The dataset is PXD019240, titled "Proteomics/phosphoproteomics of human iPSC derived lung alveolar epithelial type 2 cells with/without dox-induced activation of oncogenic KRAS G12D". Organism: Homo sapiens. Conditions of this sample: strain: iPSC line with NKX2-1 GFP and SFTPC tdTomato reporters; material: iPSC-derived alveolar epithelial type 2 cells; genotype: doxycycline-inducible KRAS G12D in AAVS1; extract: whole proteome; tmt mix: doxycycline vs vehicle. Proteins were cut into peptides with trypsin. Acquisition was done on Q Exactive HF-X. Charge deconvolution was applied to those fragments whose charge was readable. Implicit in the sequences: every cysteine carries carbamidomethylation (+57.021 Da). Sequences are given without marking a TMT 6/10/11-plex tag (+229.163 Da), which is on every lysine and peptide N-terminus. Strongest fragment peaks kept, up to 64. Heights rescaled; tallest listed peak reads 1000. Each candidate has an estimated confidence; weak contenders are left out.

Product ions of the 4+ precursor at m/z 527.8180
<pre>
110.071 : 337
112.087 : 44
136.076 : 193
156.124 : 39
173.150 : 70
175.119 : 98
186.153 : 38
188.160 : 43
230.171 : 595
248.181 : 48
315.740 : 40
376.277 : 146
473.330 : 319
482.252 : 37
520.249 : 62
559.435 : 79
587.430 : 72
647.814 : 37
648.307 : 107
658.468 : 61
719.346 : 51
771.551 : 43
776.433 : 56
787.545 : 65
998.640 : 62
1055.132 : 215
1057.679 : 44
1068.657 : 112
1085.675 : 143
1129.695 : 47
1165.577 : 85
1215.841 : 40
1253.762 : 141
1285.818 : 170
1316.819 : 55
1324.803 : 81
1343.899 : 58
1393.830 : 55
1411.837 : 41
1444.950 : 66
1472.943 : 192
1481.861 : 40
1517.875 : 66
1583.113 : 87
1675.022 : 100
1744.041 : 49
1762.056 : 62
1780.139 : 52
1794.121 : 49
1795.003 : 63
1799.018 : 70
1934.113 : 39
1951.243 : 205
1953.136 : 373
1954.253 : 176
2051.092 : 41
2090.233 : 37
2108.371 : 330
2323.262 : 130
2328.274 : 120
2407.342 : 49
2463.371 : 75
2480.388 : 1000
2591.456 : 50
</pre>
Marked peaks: 376.277 [y1 +K] | 473.330 [y2 +P] | 787.545 [b3 +SKL] | 998.640 [b5 +PN] | 1085.675 [b6 +S] | 1253.762 [b8 +PA] | 1324.803 [b9 +A] | 1411.837 [b10 +S] | 1068.657 [b6-NH3] | 1393.830 [b10-H2O] | 1057.679 [a6] | 110.071 [imm H] | 230.171 [tag ion]
What it could be: {"SKLPNSPAASSHPK": "firm, 99%"}
Modifications: only the fixed ones | Molecular formula: C85[13C]12H161N22[15N]3O26 | Theoretical neutral mass: 2107.2358 Da | Cleavages seen: 8 of 13